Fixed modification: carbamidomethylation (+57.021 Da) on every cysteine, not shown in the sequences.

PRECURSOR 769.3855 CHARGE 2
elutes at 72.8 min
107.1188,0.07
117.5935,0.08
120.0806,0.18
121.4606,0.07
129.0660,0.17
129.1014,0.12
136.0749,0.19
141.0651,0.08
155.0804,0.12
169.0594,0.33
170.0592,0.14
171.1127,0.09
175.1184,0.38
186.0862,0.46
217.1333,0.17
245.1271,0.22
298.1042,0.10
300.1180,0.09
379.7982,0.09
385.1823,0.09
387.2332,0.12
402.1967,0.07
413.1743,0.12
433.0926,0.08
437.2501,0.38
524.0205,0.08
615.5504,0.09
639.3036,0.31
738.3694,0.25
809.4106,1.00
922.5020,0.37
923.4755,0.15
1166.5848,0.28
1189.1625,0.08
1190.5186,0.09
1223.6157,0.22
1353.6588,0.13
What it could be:
* GQEGPFIAVSDYVR - very strong, 99%
Molecular formula: C69H104N18O22
Monoisotopic mass: 1536.7573 Da
Precursor error: -0.5 ppm
Explained intensity: 68%
Cleavages seen: 8 of 13
Order not fixed by the main ion series: G1-Q2, G4-F6, S10-D11, Y12-V13
Annotated peaks:
ion	m/z
F immonium	120.08
Y immonium	136.07
int GP	155.08
b2-NH3	169.06
int AV	171.11
y1	175.12
b2	186.09
int PF-CO	217.13
int PF	245.13
b3-NH3	298.10
y3	437.25
y5	639.30
y6	738.37
y7	809.41
y8	922.50
y11	1223.62

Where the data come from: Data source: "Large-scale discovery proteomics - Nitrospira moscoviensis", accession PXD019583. The sample was sourced from Nitrospira moscoviensis. Sample conditions: run type: fraction series; strain: M-1; genome: NZ_CP011801.1; material: cells; medium: NOB mineral salts medium with nitrite; setting: membrane bioreactor, steady state; extract: soluble protein fraction, high pH reversed-phase fractionated; fraction: high pH fraction 4. Digested with trypsin. Data were collected on Q Exactive.